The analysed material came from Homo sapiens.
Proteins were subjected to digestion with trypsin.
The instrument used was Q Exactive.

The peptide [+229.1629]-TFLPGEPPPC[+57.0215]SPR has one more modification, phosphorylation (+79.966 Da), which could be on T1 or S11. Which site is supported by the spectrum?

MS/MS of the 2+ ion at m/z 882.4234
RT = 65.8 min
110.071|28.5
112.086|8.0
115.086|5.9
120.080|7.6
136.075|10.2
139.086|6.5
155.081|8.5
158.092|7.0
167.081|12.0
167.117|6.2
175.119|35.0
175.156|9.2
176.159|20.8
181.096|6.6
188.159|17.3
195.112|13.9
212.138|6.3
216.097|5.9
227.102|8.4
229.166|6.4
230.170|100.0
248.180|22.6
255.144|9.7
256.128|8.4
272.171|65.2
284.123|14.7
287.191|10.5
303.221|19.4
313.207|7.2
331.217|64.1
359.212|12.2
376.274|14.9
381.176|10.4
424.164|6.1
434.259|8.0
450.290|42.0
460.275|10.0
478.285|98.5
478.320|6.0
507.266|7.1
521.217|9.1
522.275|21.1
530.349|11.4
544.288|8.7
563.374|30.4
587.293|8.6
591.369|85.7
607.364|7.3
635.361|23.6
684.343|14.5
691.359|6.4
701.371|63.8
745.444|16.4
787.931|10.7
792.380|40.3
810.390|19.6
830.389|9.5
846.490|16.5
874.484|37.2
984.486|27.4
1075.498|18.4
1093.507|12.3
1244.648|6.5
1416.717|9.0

Modification at S11 explains b1 at 331.217, b2 at 478.285 and b3 at 591.369; modification at T1 does not. The modification is located at S11, i.e. [+229.1629]-TFLPGEPPPC[+57.0215]S[+79.9663]PR.

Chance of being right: 0.99
Identified fragments: 175.119: y1, 272.171: y2, 331.217: b1, 478.285: b2, 591.369: b3, 745.444: b5, 874.484: b6, 158.092: y1-NH3, 255.144: y2-NH3, 792.380: y7-H3PO4, 1075.498: y10-H3PO4, 460.275: b2-H2O, 303.221: a1, 450.290: a2, 563.374: a3, 846.490: a6, 155.081: int PG, 167.117: int PP-CO, 195.112: int PP, 227.102: int EP, 284.123: int PGE, 381.176: int PGEP, 112.086: imm. R-NH3, 120.080: imm. F, 230.170: cleaved tag